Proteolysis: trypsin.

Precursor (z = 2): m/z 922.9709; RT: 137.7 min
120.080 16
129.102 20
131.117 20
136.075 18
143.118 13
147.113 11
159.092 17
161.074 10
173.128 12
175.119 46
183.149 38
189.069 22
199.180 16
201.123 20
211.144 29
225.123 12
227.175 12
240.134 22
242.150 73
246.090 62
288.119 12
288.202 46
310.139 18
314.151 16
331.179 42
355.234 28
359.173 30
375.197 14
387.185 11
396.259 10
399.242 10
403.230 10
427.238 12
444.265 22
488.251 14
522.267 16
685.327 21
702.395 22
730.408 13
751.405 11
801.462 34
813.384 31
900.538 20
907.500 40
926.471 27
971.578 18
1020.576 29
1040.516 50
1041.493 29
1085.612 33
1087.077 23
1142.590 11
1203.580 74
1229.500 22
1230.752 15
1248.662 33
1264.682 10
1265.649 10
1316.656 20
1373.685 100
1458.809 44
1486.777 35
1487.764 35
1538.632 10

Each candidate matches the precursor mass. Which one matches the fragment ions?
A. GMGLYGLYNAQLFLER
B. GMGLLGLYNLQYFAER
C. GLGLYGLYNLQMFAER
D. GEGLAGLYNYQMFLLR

Answer: B

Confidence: 99%
Explained peaks: immonium F (120.08), immonium Y (136.08), a2 (161.07), y1 (175.12), b2 (189.07), b3 (246.09), a4 (331.18), b4 (359.17), y3 (375.20), y4 (522.27), y5 (685.33), y6 (813.38), y7 (926.47), y8 (1040.52), b11-H2O (1142.59), y9 (1203.58), y10 (1316.66), y11 (1373.69), y12 (1486.78)